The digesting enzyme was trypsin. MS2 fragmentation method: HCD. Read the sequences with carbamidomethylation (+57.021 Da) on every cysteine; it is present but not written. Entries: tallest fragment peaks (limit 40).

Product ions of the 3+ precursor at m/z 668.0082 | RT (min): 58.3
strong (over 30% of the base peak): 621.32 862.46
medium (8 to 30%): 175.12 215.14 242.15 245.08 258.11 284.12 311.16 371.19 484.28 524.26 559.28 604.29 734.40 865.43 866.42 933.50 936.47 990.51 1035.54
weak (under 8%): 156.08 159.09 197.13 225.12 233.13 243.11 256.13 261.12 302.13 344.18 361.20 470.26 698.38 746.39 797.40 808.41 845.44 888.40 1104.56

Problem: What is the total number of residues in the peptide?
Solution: 17 residues in total.

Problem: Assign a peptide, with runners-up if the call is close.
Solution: IQEIVDEANGAQLPYWR
Est. probability: 99%

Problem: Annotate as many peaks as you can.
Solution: imm. W = 159.09, y1 = 175.12, b2-NH3 = 225.12, PY-CO internal = 233.13, b2 = 242.15, ANG internal = 243.11, DE internal = 245.08, QE internal = 258.11, PY internal = 261.12, y4²⁺ = 311.16, y2-NH3 = 344.18, y2 = 361.20, b3 = 371.19, QEIV internal = 470.26, b4 = 484.28, y3 = 524.26, y4-NH3 = 604.29, y4 = 621.32, b6 = 698.38, y5 = 734.40, y6-NH3 = 845.44, y6 = 862.46, y7 = 933.50, y8 = 990.51, y9 = 1104.56

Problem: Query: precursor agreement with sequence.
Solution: By calculation the m/z is 668.0058, which means an error of +3.6 ppm.